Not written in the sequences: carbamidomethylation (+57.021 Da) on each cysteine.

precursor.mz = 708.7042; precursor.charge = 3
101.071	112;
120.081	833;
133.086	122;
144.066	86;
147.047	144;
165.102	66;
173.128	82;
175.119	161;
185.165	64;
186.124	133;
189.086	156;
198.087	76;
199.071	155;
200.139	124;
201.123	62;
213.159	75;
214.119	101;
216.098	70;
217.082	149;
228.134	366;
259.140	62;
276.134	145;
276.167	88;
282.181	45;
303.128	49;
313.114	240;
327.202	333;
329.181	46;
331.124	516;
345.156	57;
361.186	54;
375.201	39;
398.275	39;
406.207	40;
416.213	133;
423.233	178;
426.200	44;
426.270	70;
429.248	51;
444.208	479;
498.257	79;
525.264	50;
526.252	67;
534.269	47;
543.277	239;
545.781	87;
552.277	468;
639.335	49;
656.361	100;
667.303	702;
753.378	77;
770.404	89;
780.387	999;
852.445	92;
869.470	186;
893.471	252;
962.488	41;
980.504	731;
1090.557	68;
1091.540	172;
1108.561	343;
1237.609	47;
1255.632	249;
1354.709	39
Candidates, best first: {"DTNLVLNVFQSLLDEFTR": 0.99}
Modified residues: none
Molecular formula: C95H150N24O31
Precursor error: +0.4 ppm
Explained intensity: 94%
Bond coverage: 16 of 17
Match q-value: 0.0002
Protein match: Unconventional myosin-IXb (Myo9b, Q9QY06)
Order not shown by the fragments: D1-T2
Fragment matches: 101.07 -> immonium Q; 120.08 -> immonium F; 173.13 -> SL-CO internal; 175.12 -> y1; 185.17 -> LV-CO internal; 186.12 -> NV-CO internal; 189.09 -> a2; 198.09 -> TN-H2O internal; 199.07 -> b2-H2O; 200.14 -> NL-CO internal; 201.12 -> SL internal; 213.16 -> LV internal; 214.12 -> NV internal; 216.10 -> TN internal; 217.08 -> b2; 228.13 -> NL internal; 259.14 -> y2-NH3; 276.13 -> FQ internal; 276.17 -> y2; 303.13 -> a3; 313.11 -> b3-H2O; 327.20 -> NLV internal; 329.18 -> TNL internal; 331.12 -> b3; 361.19 -> NVF internal; 375.20 -> VFQ internal; 406.21 -> y3-NH3; 416.21 -> a4; 423.23 -> y3; 426.20 -> b4-H2O; 426.27 -> VLNV internal; 444.21 -> b4; 525.26 -> b5-H2O; 526.25 -> b5-NH3; 534.27 -> y4-H2O; 543.28 -> b5; 545.78 -> y9-H2O++; 552.28 -> y4; 639.34 -> b6-NH3; 656.36 -> b6; 667.30 -> y5; 753.38 -> b7-NH3; 770.40 -> b7; 780.39 -> y6; 852.45 -> b8-NH3; 869.47 -> b8; 893.47 -> y7; 962.49 -> y8-H2O; 980.50 -> y8; 1090.56 -> y9-H2O; 1091.54 -> y9-NH3; 1108.56 -> y9; 1237.61 -> y10-H2O; 1255.63 -> y10; 1354.71 -> y11

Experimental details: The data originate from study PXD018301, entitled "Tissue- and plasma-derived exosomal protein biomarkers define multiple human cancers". The study covers Homo sapiens and Mus musculus. Digestion was done with trypsin. Dissociation method: HCD.